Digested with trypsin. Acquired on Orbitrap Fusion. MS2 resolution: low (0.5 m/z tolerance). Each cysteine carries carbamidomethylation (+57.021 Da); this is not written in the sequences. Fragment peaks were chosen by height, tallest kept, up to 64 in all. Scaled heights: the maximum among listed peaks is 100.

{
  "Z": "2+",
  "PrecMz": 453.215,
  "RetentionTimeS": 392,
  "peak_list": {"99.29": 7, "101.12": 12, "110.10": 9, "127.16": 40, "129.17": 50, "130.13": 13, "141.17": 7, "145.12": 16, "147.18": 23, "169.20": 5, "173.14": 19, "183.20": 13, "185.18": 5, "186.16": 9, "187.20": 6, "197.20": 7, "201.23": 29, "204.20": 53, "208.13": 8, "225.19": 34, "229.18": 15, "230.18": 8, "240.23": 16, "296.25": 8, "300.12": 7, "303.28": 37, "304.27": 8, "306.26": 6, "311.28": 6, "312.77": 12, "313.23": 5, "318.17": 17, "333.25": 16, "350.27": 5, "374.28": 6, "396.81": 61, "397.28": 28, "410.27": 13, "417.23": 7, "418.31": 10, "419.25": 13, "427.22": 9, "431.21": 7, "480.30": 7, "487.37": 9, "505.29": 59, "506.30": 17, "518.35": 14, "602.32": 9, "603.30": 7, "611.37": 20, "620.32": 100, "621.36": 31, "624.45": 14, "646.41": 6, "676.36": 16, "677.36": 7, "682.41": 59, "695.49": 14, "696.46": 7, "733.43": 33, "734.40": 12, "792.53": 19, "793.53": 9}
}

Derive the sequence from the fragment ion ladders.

The precursor's neutral mass is 904.415 Da, given m/z 453.215 and charge 2+.

Here is the y series, read from the C-terminus and starting from water plus a proton (19.018):
y1 147.18: +128.16 = K/Q
y2 204.20: +57.02 = G
y3 303.28: +99.08 = V
y4 418.31: +115.03 = D
y5 505.29: +86.98 = S
y6 620.32: +115.03 = D
y7 733.43: +113.11 = L/I
The whole peptide (MH+) lies 171.99 above the last y ion, matching a gap, perhaps A + T, or D + G

Partial sequence: [171.99]LDSDVG(K/Q). L stands for leucine or isoleucine, which have the same mass.

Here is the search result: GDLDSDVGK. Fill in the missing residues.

171.99 = GD (calculated 172.048)
Total: 904.414 Da calculated, 904.415 Da from the precursor.

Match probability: 99%
Ion assignments: 147.18 [y1 +K] | 204.20 [y2 +G] | 303.28 [y3 +V] | 418.31 [y4 +D] | 505.29 [y5 +S] | 620.32 [y6 +D] | 733.43 [y7 +L] | 173.14 [b2 +GD] | 129.17 [y1-H2O] | 186.16 [y2-H2O] | 602.32 [y6-H2O] | 145.12 [a2] | 506.30 [y5 iso1] | 621.36 [y6 iso1] | 734.40 [y7 iso1]